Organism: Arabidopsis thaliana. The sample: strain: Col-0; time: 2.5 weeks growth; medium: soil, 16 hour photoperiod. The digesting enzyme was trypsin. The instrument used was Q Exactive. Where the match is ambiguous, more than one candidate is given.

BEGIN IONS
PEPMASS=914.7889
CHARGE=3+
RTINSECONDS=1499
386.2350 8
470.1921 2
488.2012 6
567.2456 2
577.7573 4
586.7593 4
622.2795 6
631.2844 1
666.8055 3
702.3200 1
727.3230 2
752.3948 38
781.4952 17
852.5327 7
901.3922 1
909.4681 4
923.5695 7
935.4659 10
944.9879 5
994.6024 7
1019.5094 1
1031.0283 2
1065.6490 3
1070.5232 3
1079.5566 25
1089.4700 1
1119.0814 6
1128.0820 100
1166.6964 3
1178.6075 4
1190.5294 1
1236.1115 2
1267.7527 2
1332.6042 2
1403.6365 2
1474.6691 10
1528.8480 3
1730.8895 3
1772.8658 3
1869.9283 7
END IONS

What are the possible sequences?
1. AAEDTPPATASSDSSSTTAAAAPAKVPAAK (confidence 0.99)

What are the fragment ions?
| m/z | ion |
|---|---|
| 470.1921 | b5-H2O |
| 488.2012 | b5 |
| 567.2456 | b6-H2O |
| 781.4952 | y8 |
| 852.5327 | y9 |
| 909.4681 | y20++ |
| 923.5695 | y10 |
| 944.9879 | y21++ |
| 994.6024 | y11 |
| 1031.0283 | y23++ |
| 1065.6490 | y12 |
| 1079.5566 | y24++ |
| 1119.0814 | y25-H2O++ |
| 1128.0820 | y25++ |
| 1166.6964 | y13 |
| 1178.6075 | y26++ |
| 1236.1115 | y27++ |
| 1267.7527 | y14 |
| 1528.8480 | y17 |
| 1730.8895 | y19 |

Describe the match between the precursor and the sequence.
The calculated m/z is 914.7858, so the error is +3.4 ppm.

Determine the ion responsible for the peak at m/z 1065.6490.
The ion y12 gives the peak at m/z 1065.6490; it corresponds to the last 12 residues (AAAAPAKVPAAK), charge 1+.

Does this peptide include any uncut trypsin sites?
1, namely after K25.

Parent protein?
Photosystem I reaction center subunit IV B, chloroplastic (PSAE2, Q9S714), residues 47 to 76 (other genes whose proteins hold it: 1).